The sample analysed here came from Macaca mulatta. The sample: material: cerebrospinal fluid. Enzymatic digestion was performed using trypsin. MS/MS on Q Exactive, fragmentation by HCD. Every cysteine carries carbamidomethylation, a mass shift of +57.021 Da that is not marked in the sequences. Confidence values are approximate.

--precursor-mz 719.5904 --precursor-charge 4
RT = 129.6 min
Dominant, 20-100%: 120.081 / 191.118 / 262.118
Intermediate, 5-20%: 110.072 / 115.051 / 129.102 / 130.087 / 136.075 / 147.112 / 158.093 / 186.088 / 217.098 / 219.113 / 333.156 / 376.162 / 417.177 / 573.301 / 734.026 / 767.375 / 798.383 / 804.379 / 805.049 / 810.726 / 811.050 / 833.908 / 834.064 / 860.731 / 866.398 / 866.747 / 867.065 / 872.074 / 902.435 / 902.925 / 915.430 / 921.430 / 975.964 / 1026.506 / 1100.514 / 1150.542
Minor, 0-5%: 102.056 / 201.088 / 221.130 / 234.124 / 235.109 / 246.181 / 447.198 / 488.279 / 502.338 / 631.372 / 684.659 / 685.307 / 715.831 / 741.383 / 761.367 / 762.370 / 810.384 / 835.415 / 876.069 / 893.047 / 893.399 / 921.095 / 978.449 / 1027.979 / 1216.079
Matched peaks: [(147.112, "y1"), (246.181, "y2"), (502.338, "y4"), (631.372, "y5"), (488.279, "y8^2+"), (798.383, "y13^2+"), (833.908, "y14^2+"), (902.435, "y15^2+"), (975.964, "y16^2+"), (1026.506, "y17^2+"), (684.659, "y17^3+"), (1150.542, "y19^2+"), (767.375, "y19^3+"), (810.384, "y20^3+"), (834.064, "y21^3+"), (872.074, "y22^3+"), (921.095, "y23^3+"), (115.051, "b1"), (262.118, "b2"), (376.162, "b3"), (447.198, "b4"), (129.102, "y1-H2O"), (130.087, "y1-NH3"), (234.124, "a2"), (158.093, "internal-NA-CO"), (186.088, "internal-NA"), (201.088, "internal-AE"), (333.156, "internal-FNA"), (102.056, "immonium E"), (110.072, "immonium H"), (120.081, "immonium F")]
Shortlist:
- [Carbamyl]-AFNAETFTFHADMCTLSEKEKQVK | favoured